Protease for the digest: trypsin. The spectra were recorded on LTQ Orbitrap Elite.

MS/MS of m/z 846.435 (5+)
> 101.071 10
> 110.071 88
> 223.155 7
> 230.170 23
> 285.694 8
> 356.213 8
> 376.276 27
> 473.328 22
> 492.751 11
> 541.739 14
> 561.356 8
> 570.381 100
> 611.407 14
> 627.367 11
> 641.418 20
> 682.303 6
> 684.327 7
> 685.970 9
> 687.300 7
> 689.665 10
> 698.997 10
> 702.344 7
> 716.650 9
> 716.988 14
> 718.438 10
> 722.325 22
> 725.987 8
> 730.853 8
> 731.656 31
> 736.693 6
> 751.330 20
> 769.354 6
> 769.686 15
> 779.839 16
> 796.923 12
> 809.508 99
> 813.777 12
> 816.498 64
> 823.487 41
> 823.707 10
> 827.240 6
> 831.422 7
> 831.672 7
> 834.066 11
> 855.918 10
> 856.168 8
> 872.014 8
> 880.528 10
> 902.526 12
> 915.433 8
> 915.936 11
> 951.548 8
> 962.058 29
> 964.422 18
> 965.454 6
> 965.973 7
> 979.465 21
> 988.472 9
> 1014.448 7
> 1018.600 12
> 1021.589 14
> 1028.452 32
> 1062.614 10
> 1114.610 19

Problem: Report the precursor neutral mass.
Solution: Mass (neutral) 4227.139 Da, computed as (m/z − 1.00728) × 5.

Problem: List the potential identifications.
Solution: (+229.16)-GS(+79.97)IDREDGSFQGPTGNQHIYQPVGK(+229.16)PDPAAPPK(+229.16), high

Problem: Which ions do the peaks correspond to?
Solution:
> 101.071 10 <Imm-Q>
> 110.071 88 <Imm-H>
> 223.155 7 <?>
> 230.170 23 <tag ion>
> 285.694 8 <y3^2>
> 356.213 8 <b2-98>
> 376.276 27 <y1>
> 473.328 22 <y2>
> 492.751 11 <b7-98^2>
> 541.739 14 <b7^2>
> 561.356 8 <?>
> 570.381 100 <y3>
> 611.407 14 <PVGK(+229.16) internal>
> 627.367 11 <GK(+229.16)PD internal>
> 641.418 20 <y4>
> 682.303 6 <b4>
> 684.327 7 <?>
> 685.970 9 <?>
> 687.300 7 <b10^2>
> 689.665 10 <?>
> 698.997 10 <?>
> 702.344 7 <b11-98^2>
> 716.650 9 <?>
> 716.988 14 <?>
> 718.438 10 <y10^2>
> 722.325 22 <?>
> 725.987 8 <?>
> 730.853 8 <b12-98^2>
> 731.656 31 <b18^3>
> 736.693 6 <?>
> 751.330 20 <b11^2>
> 769.354 6 <b19^3>
> 769.686 15 <b19^3 M+1>
> 779.839 16 <b12^2>
> 796.923 12 <?>
> 809.508 99 <y6>
> 813.777 12 <?>
> 816.498 64 <y12^2>
> 823.487 41 <PVGK(+229.16)PD internal>
> 823.707 10 <b20^3>
> 827.240 6 <?>
> 831.422 7 <?>
> 831.672 7 <?>
> 834.066 11 <?>
> 855.918 10 <?>
> 856.168 8 <?>
> 872.014 8 <y13-17^2>
> 880.528 10 <y13^2>
> 902.526 12 <?>
> 915.433 8 <b16-98^2>
> 915.936 11 <b16-98^2 M+1>
> 951.548 8 <?>
> 962.058 29 <y14^2>
> 964.422 18 <b16^2>
> 965.454 6 <?>
> 965.973 7 <?>
> 979.465 21 <b17-98^2>
> 988.472 9 <?>
> 1014.448 7 <?>
> 1018.600 12 <y15^2>
> 1021.589 14 <y8>
> 1028.452 32 <b17^2>
> 1062.614 10 <?>
> 1114.610 19 <?>

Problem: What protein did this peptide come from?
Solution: Focal adhesion kinase 1 (Ptk2, O35346), residues 842 to 874.

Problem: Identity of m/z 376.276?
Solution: The ion observed at m/z 376.276 is y1. It represents the last residue (K), charge 1+.

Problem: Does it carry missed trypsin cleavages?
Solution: Yes; the enzyme missed 1, after R5.